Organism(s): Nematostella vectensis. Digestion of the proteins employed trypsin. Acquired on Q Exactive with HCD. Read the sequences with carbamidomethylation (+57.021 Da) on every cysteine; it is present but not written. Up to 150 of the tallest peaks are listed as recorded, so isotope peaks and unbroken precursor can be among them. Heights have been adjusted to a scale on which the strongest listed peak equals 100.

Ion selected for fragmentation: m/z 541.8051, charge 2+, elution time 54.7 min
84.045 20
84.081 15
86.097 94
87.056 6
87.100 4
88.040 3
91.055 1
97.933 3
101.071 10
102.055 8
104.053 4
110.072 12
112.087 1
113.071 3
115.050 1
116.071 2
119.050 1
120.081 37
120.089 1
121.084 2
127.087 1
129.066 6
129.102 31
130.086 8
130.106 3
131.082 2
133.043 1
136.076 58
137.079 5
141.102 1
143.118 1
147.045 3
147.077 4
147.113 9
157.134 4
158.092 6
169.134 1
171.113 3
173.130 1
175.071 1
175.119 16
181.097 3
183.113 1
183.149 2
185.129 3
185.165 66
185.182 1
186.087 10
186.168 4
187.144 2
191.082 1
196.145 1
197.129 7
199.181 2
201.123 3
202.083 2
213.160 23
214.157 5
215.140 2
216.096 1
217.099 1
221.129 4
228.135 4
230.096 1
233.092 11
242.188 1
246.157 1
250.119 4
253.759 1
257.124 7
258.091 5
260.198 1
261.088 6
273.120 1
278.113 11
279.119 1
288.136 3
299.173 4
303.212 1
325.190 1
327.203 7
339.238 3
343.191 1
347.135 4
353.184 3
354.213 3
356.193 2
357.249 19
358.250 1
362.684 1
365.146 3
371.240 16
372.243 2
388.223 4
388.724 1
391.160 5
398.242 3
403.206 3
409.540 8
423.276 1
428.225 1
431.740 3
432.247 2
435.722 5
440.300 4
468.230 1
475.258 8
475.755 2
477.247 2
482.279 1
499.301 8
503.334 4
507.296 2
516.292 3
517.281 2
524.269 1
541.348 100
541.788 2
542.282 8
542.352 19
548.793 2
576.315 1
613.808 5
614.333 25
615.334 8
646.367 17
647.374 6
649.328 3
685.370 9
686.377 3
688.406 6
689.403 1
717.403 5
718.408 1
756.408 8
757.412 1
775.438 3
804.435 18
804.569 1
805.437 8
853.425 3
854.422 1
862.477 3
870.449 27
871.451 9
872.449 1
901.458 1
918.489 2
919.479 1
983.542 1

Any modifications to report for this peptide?
No, nothing to report.

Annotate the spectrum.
[(84.081, "imm. K-NH3"), (86.097, "imm. L/I"), (87.056, "imm. N"), (87.100, "imm. L/I iso1"), (129.102, "y1-H2O"), (130.086, "y1-NH3"), (130.106, "y1-H2O iso1"), (133.043, "imm. C(cam)"), (147.113, "y1"), (185.165, "a2"), (186.168, "a2 iso1"), (213.160, "b2"), (242.188, "y2-H2O"), (257.124, "internal NAA"), (260.198, "y2"), (299.173, "internal INA"), (327.203, "b3"), (339.238, "y3-H2O"), (343.191, "y6^2+"), (357.249, "y3"), (358.250, "y3 iso1"), (398.242, "b4"), (468.230, "internal PCPL"), (517.281, "y4"), (614.333, "y5"), (615.334, "y5 iso1"), (685.370, "y6"), (686.377, "y6 iso1"), (756.408, "y7"), (757.412, "y7 iso1"), (853.425, "y8-NH3"), (854.422, "y8-NH3 iso1"), (870.449, "y8"), (871.451, "y8 iso1"), (872.449, "y8 iso2"), (918.489, "b9-H2O"), (919.479, "b9-NH3"), (983.542, "y9")]

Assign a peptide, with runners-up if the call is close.
VINAAPCPLK
How sure: 0.99
Runners-up: none close

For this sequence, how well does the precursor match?
Compared with the calculated m/z (541.8050), the error amounts to +0.2 ppm.

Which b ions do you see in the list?
b2, b3 and b4.